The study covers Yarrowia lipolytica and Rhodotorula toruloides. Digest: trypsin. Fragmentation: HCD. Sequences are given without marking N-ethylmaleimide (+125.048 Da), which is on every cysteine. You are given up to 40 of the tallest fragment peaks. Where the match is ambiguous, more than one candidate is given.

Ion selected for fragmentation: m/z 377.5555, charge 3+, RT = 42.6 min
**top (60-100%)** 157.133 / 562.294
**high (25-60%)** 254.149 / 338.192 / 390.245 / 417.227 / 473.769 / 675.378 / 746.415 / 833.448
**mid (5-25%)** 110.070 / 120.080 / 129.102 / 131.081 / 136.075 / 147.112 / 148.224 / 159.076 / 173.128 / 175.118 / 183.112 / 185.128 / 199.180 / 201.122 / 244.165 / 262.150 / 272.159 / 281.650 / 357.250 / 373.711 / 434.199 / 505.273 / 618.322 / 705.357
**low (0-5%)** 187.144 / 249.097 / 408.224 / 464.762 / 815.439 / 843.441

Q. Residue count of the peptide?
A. Residues: 11.

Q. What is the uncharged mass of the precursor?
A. Using (m/z − 1.00728) × 3, the mass is 1129.645 Da.

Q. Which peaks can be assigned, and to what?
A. y1 +K = 147.112, y3 +SR = 390.245, y4 +D = 505.273, y5 +G = 562.294, y5^2 = 281.650, y6 +L = 675.378, y6^2 = 338.192, y7 +A = 746.415, y7^2 = 373.711, y8 +S = 833.448, y8^2 = 417.227, y9^2 +L = 473.769, b2 +AL = 185.128, y1-H2O = 129.102, y8-H2O = 815.439, y8-H2O^2 = 408.224, y9-H2O^2 = 464.762, a2 = 157.133, int. SA-CO = 131.081, int. SA = 159.076, int. LS-CO = 173.128, int. LS-H2O = 183.112, int. LS = 201.122, int. LSA-H2O = 254.149, int. LSA = 272.159

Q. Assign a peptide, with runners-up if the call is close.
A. ALLSALGDSRK - 0.99

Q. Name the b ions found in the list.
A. b2.

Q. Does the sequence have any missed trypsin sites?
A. The peptide has 1, after R10.